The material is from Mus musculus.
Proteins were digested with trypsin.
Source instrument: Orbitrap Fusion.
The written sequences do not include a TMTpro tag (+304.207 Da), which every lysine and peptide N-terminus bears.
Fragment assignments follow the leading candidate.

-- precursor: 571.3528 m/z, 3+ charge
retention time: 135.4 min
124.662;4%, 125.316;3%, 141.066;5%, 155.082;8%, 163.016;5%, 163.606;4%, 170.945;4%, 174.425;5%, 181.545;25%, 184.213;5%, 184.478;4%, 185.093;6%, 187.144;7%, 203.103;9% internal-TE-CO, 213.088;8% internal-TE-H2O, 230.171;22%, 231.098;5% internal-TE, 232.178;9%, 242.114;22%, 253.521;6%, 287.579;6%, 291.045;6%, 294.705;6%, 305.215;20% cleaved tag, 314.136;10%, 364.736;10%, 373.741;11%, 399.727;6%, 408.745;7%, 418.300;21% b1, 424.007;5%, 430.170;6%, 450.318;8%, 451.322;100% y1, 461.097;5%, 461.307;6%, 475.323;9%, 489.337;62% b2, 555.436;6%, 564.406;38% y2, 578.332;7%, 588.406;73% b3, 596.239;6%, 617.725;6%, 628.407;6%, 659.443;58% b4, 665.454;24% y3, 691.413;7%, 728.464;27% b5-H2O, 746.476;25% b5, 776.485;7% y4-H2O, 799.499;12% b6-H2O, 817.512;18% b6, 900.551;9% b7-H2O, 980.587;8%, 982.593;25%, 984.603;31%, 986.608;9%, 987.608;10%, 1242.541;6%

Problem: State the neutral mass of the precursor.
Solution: 1711.037 Da, found by subtracting 1.00728 from the m/z and multiplying the difference by 3.

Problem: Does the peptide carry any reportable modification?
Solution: Modifications to report: none.

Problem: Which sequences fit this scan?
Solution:
  LAVASATETLK, firm, 99%